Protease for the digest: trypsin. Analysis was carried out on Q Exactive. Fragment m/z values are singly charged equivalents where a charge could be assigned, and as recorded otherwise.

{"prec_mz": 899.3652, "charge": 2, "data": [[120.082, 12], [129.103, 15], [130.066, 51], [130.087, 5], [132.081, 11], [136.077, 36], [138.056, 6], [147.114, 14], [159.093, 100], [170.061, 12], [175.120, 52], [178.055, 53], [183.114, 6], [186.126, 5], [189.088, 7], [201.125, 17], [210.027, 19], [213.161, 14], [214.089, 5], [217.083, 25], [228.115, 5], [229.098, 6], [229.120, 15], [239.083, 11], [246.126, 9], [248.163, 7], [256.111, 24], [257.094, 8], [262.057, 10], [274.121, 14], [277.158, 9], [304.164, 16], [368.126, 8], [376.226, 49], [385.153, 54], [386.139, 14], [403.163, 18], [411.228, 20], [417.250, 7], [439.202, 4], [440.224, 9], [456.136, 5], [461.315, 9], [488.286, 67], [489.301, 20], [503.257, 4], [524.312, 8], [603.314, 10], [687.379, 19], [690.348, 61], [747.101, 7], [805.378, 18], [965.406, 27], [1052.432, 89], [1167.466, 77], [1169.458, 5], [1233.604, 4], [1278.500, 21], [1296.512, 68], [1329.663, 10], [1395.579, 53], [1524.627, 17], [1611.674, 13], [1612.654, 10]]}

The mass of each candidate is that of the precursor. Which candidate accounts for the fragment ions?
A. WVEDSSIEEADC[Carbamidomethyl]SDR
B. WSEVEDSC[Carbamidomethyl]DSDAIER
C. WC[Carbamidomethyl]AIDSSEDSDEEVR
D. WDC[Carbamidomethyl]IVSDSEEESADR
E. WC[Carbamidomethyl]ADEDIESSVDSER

WSEVEDSC[Carbamidomethyl]DSDAIER, labeled B.

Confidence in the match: high
Annotated peaks: 175.120 y1, 304.164 y2, 417.250 y3, 488.286 y4, 603.314 y5, 690.348 y6, 805.378 y7, 965.406 y8, 1052.432 y9, 1167.466 y10, 1296.512 y11, 1395.579 y12, 1524.627 y13, 274.121 b2, 403.163 b3, 1278.500 y11-H2O, 256.111 b2-H2O, 385.153 b3-H2O, 246.126 a2, 189.088 internal SE-CO, 201.125 internal EV-CO, 217.083 internal SE, 229.120 internal EV, 159.093 imm(W)